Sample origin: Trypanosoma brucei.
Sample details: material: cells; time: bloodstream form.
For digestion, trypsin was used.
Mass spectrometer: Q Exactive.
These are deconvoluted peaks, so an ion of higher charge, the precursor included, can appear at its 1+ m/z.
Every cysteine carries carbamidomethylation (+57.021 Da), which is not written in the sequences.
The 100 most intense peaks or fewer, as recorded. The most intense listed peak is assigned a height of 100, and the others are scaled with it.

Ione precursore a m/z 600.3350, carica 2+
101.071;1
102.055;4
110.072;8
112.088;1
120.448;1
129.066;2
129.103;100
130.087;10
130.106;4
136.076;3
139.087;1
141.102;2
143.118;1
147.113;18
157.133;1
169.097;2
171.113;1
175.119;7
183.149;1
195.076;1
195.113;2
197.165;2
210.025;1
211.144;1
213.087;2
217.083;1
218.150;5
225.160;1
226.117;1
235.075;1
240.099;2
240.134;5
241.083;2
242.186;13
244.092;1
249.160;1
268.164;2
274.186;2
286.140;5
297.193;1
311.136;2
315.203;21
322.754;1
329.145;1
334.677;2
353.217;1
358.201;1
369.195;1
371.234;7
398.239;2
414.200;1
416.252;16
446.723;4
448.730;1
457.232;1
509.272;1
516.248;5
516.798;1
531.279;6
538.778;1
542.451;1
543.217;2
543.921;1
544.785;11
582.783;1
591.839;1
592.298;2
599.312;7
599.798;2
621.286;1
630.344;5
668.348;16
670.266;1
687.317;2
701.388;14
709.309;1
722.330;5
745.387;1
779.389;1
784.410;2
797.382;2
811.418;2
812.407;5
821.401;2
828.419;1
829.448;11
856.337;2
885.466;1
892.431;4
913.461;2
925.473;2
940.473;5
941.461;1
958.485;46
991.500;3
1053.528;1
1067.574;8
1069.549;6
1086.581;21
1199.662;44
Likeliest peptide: LKEQAVDTPAK
Confidence: confident
Modified residues: none; Matched intensity: 71%; Cleavages seen: 10 of 10; From protein: ATP-dependent DEAD/H RNA helicase, putative (Tb03.48O8.220, Q582X2); Observed mass: 1198.655 Da
Peak identities: [(147.113, "y1"), (218.150, "y2"), (315.203, "y3"), (416.252, "y4"), (531.279, "y5"), (630.344, "y6"), (701.388, "y7"), (829.448, "y8"), (958.485, "y9"), (1086.581, "y10"), (242.186, "b2"), (371.234, "b3"), (885.466, "b8"), (129.103, "y1-H2O"), (130.087, "y1-NH3"), (297.193, "y3-H2O"), (398.239, "y4-H2O"), (812.407, "y8-NH3"), (940.473, "y9-H2O"), (941.461, "y9-NH3"), (1069.549, "y10-NH3"), (225.160, "b2-NH3"), (353.217, "b3-H2O"), (1199.662, "precursor"), (141.102, "int PA-CO"), (143.118, "int AV-CO"), (169.097, "int PA"), (171.113, "int AV"), (217.083, "int DT"), (286.140, "int AVD"), (311.136, "int EQA-H2O"), (329.145, "int EQA"), (414.200, "int QAVD"), (101.071, "Q immonium"), (102.055, "E immonium"), (130.106, "y1-H2O iso1")]